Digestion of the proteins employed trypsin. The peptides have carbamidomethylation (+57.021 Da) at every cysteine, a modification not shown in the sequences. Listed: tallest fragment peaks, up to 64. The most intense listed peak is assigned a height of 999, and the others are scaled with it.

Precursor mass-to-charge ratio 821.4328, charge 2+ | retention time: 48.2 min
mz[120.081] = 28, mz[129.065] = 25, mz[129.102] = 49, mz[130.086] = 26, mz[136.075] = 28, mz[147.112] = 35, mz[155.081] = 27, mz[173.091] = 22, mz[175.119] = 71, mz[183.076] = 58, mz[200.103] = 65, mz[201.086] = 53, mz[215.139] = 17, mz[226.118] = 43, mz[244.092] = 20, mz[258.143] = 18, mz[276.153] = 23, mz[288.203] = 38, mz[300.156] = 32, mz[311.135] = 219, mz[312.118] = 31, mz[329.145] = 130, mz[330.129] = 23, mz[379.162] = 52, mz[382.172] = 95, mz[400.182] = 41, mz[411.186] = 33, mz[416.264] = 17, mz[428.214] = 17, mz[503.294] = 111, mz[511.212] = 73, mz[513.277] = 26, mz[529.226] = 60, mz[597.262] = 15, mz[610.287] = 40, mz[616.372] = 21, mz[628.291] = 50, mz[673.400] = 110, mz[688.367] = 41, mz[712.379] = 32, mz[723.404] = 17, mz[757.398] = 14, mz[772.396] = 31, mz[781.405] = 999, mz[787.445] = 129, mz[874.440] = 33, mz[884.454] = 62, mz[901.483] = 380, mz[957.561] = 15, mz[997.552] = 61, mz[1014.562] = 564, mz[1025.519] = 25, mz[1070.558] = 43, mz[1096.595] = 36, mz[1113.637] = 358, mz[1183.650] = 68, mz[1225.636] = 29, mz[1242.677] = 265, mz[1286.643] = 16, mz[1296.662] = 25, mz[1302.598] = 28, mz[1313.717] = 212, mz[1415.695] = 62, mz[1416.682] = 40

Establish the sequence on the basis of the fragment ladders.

A precursor at m/z 821.4328 with charge 2+ means a neutral mass of 1640.851 Da.

The y series is read from the C-terminus and starts from water plus a proton (19.018):
y1 175.119: +156.101 = R
y2 288.203: +113.084 = L/I
y3 416.264: +128.061 = Q
y4 503.294: +87.030 = S
y5 616.372: +113.078 = L/I
y6 673.400: +57.028 = G
y7 787.445: +114.045 = N
y8 901.483: +114.038 = N
y9 1014.562: +113.079 = L/I
y10 1113.637: +99.075 = V
y11 1242.677: +129.040 = E
y12 1313.717: +71.040 = A
What remains between the final y ion and the whole peptide (MH+)? 328.14 = a gap, not read here

b ions in order from the N-terminus, measured from a proton (1.007):
b2 201.086: +200.079 = maybe A + E; order not shown
b3 329.145: +128.059 = Q
b4 400.182: +71.037 = A
b5 529.226: +129.044 = E
b6 628.291: +99.065 = V

Result: {200.079}QAEVLNNGLSQLR, incomplete where a mass is shown. L is written for L/I.

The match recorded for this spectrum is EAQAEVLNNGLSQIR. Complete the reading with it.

Gap 200.079 -> EA (200.080)
Peptide mass: 1640.848 Da (calculated).

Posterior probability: 0.99
Fragment assignments:
y9 1014.56
y8 901.48
y10 1113.64
y11 1242.68
b3-H2O 311.14
y12 1313.72
b3 329.15
y7 787.45
y4 503.29
y6 673.40
b4-H2O 382.17
b5-H2O 511.21
y1 175.12
int(AQ) 200.10
y8-NH3 884.45
y9-NH3 997.55
b5 529.23
b2-H2O 183.08
b2 201.09
b6 628.29
b4 400.18
b6-H2O 610.29
y2 288.20
int(AEV) 300.16
y13-H2O^2 712.38
b3-NH3 312.12
a2 173.09
y5 616.37
int(GLS) 258.14
y3 416.26
int(QAEV) 428.21